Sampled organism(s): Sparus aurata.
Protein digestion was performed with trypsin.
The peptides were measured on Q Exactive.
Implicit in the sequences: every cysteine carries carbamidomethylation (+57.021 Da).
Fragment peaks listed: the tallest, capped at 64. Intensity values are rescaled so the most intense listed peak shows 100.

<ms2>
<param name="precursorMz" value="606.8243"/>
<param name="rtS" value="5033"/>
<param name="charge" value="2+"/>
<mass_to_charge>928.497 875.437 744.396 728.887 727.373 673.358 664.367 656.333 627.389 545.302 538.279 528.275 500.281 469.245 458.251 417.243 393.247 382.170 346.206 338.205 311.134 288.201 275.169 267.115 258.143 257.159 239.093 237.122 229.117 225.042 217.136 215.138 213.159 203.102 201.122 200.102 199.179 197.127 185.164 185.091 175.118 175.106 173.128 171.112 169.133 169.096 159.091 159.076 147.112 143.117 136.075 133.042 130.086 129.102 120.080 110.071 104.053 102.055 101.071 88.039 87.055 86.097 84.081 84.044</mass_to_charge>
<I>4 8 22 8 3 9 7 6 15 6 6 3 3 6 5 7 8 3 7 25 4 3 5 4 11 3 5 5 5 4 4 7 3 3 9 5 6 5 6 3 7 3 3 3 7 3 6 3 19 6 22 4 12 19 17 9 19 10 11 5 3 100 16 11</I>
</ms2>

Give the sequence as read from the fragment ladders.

The neutral mass is 1211.634 Da for the 2+ precursor at m/z 606.8243.

y fragments, read from the C-terminus, starting with one water and one proton (19.018):
y1 147.112: +128.094 = K
y2 275.169: +128.057 = Q
y3 346.206: +71.037 = A
y4 417.243: +71.037 = A
y5 545.302: +128.059 = Q
y6 673.358: +128.056 = Q
y7 744.396: +71.038 = A
y8 875.437: +131.041 = M
Whole peptide (MH+) minus the last y ion: 337.20 = a gap, not read here

Stepping through the b ions from the N-terminus, beginning from a proton (1.007):
b 338.205: +337.198 = a gap, not read here
b 469.245: +131.040 = M

These steps get as far as <337.198>MAQQAAQK, leaving the gaps open.

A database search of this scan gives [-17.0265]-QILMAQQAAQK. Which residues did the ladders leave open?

- [-17.0265]-QIL: calculated 337.200, observed 337.198
Total: 1211.633 Da calculated, 1211.634 Da from the precursor.

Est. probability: 99%
Peaks accounted for:
86.097 → imm(L/I)
338.205 → b3
744.396 → y7
147.112 → y1
104.053 → imm(M)
129.102 → y1-H2O
84.081 → imm(K-NH3)
130.086 → y1-NH3
101.071 → imm(Q)
258.143 → y2-NH3
84.044 → a1
673.358 → y6
875.437 → y8
346.206 → y3
417.243 → y4
545.302 → y5
656.333 → y6-NH3
469.245 → b4
197.127 → a2
200.102 → internal AQ
275.169 → y2
727.373 → y7-NH3
257.159 → y2-H2O
528.275 → y5-NH3